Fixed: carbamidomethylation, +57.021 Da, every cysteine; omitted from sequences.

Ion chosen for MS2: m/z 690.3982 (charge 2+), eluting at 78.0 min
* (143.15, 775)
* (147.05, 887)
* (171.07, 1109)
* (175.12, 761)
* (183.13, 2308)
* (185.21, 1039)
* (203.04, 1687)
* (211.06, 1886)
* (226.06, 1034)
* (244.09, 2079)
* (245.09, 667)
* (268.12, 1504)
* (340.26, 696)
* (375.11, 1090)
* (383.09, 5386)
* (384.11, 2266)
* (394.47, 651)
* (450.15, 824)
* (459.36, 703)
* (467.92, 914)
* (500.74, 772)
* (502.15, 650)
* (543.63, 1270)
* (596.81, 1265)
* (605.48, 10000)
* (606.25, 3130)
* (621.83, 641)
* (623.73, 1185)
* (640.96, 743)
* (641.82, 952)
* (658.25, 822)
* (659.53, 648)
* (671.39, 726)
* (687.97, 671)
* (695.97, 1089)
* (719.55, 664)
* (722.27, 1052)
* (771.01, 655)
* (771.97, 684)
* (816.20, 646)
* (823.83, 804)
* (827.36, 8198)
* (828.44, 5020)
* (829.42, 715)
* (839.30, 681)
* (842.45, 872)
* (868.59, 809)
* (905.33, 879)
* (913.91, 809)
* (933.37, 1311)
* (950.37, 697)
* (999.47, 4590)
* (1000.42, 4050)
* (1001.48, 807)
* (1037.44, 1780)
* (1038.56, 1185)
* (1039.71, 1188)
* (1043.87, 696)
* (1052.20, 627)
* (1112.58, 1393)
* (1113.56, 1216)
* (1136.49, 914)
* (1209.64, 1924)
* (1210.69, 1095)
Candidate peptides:
- VAPLGDPIELTVR - almost certain
Mods: none; Molecular formula: C62H106N16O19; Monoisotopic mass: 1378.7820 Da; Mass error: -0.1 ppm; Bonds covered: 7 of 12; Protein match: FeoA domain protein (HMPREF0389_01387, D6GTE9); Position in protein: 44-56; Organism: Filifactor alocis; Residues whose order the peaks leave open: G5-D6, P7-L10, T11-V12
Identified fragments: a(2) 143.15 | b(2) 171.07 | y(1) 175.12 | b(3) 268.12 | y(3) 375.11 | y(9)^2+ 500.74 | y(11)^2+ 605.48 | y(12)^2+ 640.96 | y(7) 827.36 | y(7) isotope 828.44 | y(9) 999.47 | y(10) 1112.58 | y(10) isotope 1113.56 | y(11) 1209.64 | y(11) isotope 1210.69

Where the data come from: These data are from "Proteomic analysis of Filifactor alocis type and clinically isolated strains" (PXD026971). The specimen is from Filifactor alocis. Plate-grown cells (FAA, anaerobic, 3 days) suspended in PBS, digested with PreOmics iST kit; nano-LC C18 (EASY-Spray) 110 min gradient, Orbitrap Fusion DDA, HCD ion trap MS/MS; pooled reference sample for Progenesis label-free quantification. Cleavage enzyme: trypsin. Spectra were recorded on Orbitrap Fusion using HCD fragmentation. The fragment scans are low resolution (about ±0.5 m/z).